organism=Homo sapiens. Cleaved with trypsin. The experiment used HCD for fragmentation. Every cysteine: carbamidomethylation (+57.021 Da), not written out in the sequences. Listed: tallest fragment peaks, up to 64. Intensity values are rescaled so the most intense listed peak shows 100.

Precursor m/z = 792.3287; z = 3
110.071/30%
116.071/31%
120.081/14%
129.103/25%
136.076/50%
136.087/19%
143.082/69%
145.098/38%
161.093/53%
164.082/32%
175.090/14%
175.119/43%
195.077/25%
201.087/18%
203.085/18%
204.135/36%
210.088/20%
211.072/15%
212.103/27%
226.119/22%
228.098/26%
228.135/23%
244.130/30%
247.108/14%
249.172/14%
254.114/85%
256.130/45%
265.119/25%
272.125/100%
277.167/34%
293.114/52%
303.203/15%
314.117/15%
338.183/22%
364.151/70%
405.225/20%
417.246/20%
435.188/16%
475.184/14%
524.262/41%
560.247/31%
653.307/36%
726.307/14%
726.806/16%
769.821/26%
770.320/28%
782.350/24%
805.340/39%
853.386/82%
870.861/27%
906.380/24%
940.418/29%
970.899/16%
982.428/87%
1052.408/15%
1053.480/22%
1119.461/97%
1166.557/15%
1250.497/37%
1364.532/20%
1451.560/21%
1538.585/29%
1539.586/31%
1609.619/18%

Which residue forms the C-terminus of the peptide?
R, that is, arginine.

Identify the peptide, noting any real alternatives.
[+42.0106]-TQYEAMASSNMHEAEEWYR
Chance of being right: 0.99

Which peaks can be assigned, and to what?
110.071 = imm(H), 116.071 = a1+, 136.076 = imm(Y), 175.090 = AM-CO internal, 175.119 = y1+, 201.087 = EA internal, 203.085 = AM internal, 244.130 = a2+, 254.114 = b2-H2O+, 265.119 = YE-CO internal, 272.125 = b2+, 293.114 = YE internal, 338.183 = y2+, 364.151 = YEA internal, 435.188 = b3+, 524.262 = y3+, 560.247 = y8++, 653.307 = y4+, 726.307 = y11++, 726.806 = y11++ isotope, 769.821 = y12++, 770.320 = y12++ isotope, 782.350 = y5+, 805.340 = y13++, 853.386 = y6+, 870.861 = y14++, 906.380 = y15++, 970.899 = y16++, 982.428 = y7+